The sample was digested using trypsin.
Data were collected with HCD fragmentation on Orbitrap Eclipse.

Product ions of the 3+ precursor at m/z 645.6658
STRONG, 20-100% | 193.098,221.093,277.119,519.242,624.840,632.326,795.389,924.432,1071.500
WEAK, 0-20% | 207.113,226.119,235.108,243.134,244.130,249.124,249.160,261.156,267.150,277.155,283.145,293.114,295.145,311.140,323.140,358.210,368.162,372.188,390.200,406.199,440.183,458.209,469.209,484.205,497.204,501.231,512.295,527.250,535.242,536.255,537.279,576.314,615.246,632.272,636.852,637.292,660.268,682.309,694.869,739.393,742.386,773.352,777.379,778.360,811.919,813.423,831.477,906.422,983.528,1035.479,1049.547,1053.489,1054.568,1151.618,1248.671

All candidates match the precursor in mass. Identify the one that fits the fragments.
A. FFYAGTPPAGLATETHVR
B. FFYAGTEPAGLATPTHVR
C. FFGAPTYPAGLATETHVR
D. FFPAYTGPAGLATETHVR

FFYAGTPPAGLATETHVR, candidate A. Series b and y, matched ions: 12 for A, 6 for B, 8 for C and 8 for D.

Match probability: 99%
Assignments: 267.150 -> a2+, 295.145 -> b2+, 458.209 -> b3+, 512.295 -> y4+, 576.314 -> y11++, 624.840 -> y12++, 694.869 -> y14-H2O++, 739.393 -> y15++, 742.386 -> y6+, 811.919 -> y16-H2O++, 813.423 -> y7+, 983.528 -> y9+, 1054.568 -> y10+, 1151.618 -> y11+, 1248.671 -> y12+
Probable co-eluting peptide: GYFEYIEENK (2+, m/z 646.30): 221.093 -> b2+, 261.156 -> y2+, 368.162 -> b3+, 390.200 -> y3+, 497.204 -> b4+, 519.242 -> y4+, 632.326 -> y5+, 660.268 -> b5+, 773.352 -> b6+, 795.389 -> y6+, 924.432 -> y7+, 1071.500 -> y8+